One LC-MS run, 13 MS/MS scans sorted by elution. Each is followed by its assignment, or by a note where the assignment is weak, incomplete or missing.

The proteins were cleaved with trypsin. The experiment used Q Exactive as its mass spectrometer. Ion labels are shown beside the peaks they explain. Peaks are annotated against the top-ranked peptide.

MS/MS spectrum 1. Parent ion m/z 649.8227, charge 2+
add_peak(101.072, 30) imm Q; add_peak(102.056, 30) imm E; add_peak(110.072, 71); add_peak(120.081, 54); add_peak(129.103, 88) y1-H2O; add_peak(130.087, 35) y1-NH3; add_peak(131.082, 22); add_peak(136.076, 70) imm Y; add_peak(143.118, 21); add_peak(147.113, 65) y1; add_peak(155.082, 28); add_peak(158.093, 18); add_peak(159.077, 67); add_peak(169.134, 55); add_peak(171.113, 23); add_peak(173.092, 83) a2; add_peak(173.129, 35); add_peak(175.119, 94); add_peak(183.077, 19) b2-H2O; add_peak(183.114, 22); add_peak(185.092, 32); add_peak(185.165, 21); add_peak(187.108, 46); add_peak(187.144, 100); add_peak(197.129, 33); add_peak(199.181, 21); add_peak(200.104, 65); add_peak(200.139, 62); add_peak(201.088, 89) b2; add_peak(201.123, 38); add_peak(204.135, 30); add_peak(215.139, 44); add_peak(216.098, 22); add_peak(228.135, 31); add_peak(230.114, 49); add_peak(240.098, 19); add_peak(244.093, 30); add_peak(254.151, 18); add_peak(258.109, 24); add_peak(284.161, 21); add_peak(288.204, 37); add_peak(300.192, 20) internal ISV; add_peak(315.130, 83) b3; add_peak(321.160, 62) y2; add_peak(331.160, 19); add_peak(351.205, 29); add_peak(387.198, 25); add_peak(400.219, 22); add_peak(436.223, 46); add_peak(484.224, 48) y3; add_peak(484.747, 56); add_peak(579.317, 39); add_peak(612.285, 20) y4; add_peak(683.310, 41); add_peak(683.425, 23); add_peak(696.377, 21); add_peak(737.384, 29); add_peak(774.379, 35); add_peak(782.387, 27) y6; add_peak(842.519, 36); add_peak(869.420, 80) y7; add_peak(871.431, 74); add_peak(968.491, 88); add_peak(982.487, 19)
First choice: AENISVAQYC(pam)K via the M+2 peak
ID confidence: 99%

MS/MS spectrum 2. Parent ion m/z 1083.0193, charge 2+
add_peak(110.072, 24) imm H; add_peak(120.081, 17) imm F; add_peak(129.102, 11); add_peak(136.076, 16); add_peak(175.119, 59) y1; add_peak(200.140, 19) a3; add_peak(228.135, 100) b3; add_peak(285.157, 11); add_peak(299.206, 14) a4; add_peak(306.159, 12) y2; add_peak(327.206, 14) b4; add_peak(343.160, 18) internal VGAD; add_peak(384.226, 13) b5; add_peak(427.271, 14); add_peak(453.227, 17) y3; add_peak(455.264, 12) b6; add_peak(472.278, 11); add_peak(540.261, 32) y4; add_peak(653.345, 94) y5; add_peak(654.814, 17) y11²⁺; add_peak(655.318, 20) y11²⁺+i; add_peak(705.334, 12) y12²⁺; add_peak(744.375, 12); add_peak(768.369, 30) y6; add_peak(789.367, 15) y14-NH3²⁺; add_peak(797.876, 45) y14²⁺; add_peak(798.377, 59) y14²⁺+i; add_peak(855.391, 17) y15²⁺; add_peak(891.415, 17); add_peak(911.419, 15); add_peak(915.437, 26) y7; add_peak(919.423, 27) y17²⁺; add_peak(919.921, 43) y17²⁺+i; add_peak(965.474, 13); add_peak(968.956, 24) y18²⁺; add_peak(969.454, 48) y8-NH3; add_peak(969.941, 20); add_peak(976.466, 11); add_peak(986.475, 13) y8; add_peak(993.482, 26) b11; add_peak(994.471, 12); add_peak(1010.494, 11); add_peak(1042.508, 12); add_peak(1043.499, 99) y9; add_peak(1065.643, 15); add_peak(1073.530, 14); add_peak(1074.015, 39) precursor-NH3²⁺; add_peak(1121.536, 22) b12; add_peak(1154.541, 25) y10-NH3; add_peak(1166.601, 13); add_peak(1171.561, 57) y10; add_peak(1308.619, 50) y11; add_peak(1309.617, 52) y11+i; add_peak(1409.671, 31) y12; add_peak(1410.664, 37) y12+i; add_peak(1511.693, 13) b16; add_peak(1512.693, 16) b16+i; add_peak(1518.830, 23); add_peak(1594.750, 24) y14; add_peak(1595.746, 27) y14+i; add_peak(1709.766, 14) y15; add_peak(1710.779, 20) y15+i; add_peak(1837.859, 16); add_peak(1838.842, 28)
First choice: GGIVGADGQTHQGAFDLSFMR via the M+1 peak
ID confidence: 95%

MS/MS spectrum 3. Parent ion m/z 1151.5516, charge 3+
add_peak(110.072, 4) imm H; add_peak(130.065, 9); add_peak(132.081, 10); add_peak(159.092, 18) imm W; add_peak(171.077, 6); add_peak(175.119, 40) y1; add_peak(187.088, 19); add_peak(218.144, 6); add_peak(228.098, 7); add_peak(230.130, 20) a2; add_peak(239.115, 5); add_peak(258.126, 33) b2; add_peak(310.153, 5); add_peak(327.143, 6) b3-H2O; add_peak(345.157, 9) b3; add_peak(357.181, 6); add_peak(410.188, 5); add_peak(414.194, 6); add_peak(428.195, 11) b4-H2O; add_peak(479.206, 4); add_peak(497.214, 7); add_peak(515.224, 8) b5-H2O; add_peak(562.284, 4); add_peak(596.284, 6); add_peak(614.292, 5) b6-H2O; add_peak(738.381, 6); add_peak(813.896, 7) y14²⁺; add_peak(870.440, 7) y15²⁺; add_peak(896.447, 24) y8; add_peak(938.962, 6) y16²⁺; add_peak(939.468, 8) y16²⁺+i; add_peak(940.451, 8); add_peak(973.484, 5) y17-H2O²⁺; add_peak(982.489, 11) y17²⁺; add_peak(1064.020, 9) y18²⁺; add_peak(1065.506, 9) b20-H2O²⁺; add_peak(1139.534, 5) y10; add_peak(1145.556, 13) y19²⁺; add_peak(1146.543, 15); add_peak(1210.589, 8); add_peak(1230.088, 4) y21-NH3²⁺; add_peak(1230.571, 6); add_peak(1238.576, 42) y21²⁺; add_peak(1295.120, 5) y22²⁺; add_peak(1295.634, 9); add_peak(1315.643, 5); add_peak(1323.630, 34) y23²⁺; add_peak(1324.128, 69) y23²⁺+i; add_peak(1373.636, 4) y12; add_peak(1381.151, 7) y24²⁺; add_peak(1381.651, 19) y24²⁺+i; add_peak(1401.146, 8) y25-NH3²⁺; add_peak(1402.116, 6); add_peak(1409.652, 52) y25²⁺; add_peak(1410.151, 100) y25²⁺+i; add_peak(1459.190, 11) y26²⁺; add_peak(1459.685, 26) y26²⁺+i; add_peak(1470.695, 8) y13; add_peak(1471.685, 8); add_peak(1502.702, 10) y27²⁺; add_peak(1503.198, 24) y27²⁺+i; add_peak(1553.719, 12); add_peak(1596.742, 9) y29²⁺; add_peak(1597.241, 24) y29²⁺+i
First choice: AWSTSVGDGIGEYYSHLRPAYQDSTIYAADR via the M+3 peak
ID confidence: 99%

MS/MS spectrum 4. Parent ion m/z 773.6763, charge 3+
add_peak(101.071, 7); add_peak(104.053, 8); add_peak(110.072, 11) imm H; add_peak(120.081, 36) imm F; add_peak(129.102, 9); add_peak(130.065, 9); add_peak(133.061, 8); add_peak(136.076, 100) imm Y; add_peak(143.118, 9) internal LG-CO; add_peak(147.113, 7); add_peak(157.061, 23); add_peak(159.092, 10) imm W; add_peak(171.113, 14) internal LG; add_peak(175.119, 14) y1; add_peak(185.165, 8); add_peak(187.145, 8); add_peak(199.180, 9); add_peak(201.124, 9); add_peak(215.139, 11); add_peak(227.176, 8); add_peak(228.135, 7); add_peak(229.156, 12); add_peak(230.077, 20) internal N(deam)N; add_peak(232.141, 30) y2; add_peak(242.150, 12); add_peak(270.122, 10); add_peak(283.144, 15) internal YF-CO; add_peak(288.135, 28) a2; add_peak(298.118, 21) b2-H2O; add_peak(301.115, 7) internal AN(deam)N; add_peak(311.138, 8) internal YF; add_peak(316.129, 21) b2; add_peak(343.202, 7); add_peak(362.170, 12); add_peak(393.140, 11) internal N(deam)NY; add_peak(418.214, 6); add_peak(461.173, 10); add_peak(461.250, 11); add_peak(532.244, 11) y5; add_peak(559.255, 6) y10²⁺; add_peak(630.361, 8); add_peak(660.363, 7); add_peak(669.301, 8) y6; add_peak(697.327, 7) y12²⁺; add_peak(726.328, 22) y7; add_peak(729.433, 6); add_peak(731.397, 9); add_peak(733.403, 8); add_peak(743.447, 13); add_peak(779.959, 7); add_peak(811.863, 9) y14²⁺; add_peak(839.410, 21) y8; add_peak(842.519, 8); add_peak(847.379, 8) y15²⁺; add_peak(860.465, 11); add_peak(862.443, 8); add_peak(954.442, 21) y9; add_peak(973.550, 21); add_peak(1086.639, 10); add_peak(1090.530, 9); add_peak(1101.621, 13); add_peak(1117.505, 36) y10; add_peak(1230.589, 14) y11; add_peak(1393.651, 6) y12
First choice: EWYFAN(deam)NYIYDLGHNADGR
ID confidence: 50%
Alternatives: EWYFANN(deam)YIYDLGHNADGR, 45%
The site of the modification is ambiguous.

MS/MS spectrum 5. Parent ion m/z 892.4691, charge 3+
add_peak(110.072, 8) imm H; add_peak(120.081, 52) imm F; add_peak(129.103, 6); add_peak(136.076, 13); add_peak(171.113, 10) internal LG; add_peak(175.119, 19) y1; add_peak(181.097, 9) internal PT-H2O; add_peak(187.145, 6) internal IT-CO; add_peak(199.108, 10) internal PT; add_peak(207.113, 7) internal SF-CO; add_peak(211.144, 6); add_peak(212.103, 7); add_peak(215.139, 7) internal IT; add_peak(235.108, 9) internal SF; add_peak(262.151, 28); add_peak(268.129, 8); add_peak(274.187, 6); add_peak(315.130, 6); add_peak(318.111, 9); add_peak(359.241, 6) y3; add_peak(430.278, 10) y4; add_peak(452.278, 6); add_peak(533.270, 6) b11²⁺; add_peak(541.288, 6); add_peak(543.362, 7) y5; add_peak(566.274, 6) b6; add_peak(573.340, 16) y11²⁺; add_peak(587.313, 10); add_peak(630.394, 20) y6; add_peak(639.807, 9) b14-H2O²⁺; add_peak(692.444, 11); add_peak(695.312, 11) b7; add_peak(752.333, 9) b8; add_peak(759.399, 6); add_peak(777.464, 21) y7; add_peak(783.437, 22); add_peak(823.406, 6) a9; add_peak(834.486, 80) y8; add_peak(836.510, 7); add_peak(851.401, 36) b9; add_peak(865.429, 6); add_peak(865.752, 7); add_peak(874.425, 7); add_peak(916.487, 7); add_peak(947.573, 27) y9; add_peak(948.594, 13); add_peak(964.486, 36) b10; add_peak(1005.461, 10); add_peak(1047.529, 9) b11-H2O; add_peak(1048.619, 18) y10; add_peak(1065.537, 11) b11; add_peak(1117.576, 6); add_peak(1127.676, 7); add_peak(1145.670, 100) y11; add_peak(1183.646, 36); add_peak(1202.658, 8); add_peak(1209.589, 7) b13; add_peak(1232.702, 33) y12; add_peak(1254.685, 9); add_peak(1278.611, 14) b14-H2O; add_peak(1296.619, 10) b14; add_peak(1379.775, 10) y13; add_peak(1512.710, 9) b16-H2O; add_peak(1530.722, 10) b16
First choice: AAGQTHEGVITSGSFSPTLGFSIALAR
ID confidence: 99%

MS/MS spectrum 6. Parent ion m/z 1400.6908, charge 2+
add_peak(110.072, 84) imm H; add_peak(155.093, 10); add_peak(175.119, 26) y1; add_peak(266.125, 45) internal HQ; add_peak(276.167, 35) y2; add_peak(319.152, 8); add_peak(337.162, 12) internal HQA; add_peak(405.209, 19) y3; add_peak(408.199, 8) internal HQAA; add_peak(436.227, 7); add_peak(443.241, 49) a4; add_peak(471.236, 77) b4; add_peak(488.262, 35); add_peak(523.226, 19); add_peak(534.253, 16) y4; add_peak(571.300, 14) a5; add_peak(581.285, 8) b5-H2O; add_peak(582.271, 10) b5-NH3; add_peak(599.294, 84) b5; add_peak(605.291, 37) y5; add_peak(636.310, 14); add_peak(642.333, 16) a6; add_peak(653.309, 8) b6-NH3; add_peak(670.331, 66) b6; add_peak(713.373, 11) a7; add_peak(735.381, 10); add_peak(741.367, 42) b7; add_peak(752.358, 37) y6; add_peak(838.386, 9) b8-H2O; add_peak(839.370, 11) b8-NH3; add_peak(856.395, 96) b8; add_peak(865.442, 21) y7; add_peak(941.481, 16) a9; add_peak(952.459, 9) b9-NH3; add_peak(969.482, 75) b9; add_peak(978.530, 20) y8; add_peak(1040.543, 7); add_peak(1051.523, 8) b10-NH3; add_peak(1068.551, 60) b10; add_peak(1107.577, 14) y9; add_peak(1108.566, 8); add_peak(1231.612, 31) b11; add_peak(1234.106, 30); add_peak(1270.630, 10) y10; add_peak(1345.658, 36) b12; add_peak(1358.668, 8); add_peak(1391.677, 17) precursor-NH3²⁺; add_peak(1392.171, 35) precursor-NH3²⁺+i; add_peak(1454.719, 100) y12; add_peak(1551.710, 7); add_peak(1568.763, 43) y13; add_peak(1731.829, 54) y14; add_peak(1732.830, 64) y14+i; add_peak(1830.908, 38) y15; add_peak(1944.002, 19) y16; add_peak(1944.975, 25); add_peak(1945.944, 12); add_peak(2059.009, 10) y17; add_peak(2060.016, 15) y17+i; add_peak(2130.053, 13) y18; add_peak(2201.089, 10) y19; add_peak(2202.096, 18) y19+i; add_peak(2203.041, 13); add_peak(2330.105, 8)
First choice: YGIHQAADIVYNPSYELLFAEETR via the M+1 peak
ID confidence: 99%

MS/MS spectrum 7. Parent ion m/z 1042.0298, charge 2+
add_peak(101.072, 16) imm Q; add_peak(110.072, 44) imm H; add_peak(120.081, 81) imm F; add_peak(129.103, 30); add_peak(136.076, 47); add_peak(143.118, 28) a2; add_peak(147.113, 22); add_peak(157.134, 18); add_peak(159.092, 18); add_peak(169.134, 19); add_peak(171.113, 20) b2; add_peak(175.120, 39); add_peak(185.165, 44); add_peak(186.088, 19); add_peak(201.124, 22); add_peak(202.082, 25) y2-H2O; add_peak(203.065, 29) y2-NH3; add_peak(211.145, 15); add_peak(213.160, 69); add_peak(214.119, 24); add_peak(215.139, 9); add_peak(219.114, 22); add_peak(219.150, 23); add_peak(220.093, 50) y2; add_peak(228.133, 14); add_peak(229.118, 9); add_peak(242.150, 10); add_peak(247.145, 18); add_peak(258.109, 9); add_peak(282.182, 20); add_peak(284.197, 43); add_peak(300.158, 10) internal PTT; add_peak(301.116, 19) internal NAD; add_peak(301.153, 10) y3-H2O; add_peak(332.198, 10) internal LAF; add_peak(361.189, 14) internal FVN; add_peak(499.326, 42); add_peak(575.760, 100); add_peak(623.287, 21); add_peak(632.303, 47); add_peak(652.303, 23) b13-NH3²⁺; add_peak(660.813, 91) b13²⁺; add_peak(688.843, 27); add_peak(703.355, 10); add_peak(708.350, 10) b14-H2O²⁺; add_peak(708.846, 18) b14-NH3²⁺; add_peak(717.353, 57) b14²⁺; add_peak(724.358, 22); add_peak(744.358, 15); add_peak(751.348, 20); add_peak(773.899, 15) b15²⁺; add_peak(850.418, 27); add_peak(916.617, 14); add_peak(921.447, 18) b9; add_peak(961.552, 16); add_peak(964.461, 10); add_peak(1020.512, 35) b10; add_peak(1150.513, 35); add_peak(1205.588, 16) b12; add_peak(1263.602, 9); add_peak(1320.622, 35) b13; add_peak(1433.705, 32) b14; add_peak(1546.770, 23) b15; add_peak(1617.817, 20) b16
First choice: GIPTTHADQVNADLLAFVNS
ID confidence: 90%

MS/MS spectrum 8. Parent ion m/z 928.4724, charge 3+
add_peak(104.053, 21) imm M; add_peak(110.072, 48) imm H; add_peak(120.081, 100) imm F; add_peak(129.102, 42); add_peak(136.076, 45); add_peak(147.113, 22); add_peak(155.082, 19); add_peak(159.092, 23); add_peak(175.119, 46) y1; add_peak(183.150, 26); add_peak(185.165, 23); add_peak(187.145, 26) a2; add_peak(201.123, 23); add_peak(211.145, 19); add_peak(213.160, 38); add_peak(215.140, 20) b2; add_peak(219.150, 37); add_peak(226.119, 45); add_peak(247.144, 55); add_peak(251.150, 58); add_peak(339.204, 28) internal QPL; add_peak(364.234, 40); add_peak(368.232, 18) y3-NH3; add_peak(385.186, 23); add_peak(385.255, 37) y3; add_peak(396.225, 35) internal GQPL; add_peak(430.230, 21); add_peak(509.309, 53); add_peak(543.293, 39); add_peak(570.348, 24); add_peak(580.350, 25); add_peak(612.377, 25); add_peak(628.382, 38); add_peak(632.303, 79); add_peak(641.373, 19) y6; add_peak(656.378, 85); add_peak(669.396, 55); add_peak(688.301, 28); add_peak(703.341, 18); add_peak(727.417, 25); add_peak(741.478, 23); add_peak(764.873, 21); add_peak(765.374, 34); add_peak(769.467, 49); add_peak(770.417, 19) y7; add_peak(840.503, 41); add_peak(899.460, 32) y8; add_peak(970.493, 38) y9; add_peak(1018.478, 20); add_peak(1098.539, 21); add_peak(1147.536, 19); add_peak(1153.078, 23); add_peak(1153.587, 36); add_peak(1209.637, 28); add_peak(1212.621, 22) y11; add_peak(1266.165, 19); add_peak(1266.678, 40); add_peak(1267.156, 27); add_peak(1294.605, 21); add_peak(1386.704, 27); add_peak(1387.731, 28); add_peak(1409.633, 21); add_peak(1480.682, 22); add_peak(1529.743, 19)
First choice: LTIHQQDAMTVNFAELAEEAGQPLR via the M+1 peak
ID confidence: 85%

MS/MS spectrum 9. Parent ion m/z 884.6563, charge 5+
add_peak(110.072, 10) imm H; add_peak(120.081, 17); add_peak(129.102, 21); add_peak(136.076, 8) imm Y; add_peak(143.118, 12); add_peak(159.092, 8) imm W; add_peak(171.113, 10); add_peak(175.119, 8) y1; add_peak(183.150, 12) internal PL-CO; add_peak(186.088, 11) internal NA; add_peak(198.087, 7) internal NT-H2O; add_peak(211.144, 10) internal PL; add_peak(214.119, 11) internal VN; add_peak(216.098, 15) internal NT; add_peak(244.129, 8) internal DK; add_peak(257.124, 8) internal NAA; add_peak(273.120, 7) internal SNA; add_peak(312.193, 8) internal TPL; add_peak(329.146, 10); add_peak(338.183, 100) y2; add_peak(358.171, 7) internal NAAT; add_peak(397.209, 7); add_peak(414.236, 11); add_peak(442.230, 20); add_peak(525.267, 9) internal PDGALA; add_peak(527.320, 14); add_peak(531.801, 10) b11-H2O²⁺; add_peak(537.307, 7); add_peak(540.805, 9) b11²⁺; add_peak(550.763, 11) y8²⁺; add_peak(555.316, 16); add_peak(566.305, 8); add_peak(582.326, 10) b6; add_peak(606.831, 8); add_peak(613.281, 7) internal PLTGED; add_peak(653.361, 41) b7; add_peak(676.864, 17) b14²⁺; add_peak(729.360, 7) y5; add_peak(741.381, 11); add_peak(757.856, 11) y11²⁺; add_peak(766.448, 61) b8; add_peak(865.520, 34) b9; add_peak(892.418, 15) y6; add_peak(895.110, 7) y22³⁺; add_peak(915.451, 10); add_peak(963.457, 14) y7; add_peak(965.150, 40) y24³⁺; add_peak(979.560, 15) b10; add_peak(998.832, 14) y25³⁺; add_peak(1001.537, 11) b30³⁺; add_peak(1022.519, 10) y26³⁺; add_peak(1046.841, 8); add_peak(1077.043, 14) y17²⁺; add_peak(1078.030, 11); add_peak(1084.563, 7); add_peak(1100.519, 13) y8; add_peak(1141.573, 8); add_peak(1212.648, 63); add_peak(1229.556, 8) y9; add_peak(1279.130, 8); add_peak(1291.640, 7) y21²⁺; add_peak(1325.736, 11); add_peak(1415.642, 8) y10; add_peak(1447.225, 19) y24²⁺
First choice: KPDGALAIVNTSNAATPLTGEDKPLLTVDVWEHAYYIDYR via the M+2 peak
ID confidence: 98%

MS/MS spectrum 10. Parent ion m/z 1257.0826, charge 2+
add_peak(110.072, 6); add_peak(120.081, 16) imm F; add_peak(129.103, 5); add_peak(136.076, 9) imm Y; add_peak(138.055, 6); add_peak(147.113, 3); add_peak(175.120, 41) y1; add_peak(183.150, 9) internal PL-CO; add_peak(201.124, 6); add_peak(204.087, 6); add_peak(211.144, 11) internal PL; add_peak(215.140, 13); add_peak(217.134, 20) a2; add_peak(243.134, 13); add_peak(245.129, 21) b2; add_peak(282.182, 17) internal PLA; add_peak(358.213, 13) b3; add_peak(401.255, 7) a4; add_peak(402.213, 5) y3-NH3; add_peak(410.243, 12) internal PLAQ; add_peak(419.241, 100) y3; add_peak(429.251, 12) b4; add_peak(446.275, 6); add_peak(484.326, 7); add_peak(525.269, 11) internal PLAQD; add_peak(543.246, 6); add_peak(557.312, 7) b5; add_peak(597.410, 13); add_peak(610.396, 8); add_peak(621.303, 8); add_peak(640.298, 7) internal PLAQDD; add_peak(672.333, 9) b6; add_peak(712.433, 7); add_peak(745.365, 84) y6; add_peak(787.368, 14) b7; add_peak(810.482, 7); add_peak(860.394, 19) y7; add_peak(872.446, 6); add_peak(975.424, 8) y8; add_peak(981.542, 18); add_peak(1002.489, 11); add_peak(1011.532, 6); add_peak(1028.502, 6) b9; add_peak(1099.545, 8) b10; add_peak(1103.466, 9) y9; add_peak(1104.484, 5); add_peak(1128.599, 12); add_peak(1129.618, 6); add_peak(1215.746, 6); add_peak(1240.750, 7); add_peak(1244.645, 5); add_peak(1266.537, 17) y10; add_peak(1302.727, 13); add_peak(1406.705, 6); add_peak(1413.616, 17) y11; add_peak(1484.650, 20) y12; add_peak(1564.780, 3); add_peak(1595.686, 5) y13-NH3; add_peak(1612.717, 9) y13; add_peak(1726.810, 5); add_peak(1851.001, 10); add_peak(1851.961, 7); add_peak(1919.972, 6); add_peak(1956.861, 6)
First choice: FPLAQDDLQAFYQDDPNDPFR via the M+1 peak
ID confidence: 99%

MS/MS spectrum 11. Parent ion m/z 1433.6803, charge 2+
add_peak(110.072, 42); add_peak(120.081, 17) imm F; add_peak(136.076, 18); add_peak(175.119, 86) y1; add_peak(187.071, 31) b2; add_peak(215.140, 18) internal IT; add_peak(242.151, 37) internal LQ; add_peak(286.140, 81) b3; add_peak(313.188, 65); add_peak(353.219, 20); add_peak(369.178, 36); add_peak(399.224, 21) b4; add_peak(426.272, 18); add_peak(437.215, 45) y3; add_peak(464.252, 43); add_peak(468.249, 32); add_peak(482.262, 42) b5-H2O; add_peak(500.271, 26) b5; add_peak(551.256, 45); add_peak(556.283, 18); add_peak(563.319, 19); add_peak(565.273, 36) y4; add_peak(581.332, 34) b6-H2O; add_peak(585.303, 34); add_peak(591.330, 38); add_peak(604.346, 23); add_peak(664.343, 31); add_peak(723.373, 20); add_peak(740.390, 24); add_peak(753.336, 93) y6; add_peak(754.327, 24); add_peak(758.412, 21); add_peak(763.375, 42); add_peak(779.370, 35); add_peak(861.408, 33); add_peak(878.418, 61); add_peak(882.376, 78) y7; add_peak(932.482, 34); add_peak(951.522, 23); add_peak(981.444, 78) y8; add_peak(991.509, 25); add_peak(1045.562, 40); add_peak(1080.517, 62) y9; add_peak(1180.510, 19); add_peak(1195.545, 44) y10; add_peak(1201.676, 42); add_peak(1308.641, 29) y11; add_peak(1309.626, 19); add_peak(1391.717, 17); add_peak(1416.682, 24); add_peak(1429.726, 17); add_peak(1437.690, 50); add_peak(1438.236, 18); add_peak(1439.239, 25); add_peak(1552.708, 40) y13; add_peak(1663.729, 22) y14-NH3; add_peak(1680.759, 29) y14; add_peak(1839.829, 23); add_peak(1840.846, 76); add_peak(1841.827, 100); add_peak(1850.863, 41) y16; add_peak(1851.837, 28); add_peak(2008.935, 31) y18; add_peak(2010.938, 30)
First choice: EGVITVEEGTGLQDELDVVEGMQFDR via the M+1 peak
ID confidence: 99%

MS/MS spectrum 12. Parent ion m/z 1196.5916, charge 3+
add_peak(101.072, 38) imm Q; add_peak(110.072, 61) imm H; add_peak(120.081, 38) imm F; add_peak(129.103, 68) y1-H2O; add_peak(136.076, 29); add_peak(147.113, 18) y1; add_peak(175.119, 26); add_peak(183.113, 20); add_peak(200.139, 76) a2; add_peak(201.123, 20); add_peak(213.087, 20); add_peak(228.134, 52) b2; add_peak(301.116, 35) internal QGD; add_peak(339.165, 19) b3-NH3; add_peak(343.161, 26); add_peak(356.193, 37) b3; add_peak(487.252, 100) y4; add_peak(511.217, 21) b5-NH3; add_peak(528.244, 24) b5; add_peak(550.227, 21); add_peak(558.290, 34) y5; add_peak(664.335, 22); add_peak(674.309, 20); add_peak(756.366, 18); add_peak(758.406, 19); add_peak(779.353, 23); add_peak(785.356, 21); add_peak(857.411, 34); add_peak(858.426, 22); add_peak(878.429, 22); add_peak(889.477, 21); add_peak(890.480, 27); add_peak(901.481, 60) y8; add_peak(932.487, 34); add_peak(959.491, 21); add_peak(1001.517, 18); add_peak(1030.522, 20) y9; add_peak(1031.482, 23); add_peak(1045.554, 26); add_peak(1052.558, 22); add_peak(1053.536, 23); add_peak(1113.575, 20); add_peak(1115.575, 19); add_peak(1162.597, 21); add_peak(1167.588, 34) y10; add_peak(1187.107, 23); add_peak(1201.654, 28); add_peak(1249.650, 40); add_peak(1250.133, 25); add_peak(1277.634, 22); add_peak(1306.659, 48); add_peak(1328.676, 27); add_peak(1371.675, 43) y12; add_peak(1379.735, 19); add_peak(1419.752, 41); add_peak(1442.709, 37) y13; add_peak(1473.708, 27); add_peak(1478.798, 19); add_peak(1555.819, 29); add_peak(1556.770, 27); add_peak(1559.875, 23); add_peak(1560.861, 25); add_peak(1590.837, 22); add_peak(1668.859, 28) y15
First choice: NLQGDIDC(pam)TGPMLTATDVIIAGFHEPVFAPQDK via the M+3 peak
ID confidence: 90%

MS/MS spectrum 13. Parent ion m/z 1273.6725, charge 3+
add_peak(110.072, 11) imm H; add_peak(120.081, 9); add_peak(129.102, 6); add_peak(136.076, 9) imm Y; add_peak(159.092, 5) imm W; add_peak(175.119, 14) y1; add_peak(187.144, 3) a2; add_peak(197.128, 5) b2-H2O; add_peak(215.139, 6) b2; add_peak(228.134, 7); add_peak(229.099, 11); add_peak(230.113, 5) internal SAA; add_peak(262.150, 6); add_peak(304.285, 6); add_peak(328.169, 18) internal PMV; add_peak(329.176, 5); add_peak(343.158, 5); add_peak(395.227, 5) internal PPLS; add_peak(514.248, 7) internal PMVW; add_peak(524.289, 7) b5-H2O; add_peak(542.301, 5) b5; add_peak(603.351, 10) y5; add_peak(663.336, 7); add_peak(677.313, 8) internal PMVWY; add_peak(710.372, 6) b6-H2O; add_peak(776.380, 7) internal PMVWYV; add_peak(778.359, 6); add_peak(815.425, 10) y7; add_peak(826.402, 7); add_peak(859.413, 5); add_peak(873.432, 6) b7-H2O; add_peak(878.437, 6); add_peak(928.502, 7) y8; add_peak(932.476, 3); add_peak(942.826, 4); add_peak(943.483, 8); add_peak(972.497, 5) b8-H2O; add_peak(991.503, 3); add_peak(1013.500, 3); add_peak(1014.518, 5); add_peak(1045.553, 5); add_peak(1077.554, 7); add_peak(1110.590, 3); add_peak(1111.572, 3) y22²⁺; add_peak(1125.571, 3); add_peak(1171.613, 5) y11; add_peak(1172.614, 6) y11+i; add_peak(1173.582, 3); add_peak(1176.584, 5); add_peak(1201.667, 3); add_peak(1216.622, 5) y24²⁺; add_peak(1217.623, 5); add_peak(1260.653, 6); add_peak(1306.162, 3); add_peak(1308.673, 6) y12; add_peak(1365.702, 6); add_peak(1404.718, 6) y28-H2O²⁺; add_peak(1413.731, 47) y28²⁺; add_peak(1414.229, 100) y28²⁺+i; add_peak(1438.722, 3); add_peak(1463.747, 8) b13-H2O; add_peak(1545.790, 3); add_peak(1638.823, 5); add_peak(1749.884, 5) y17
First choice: TLPMVWYVPPLSPIQSAADAGELAHSGVLPDVESLR via the M+3 peak
ID confidence: 90%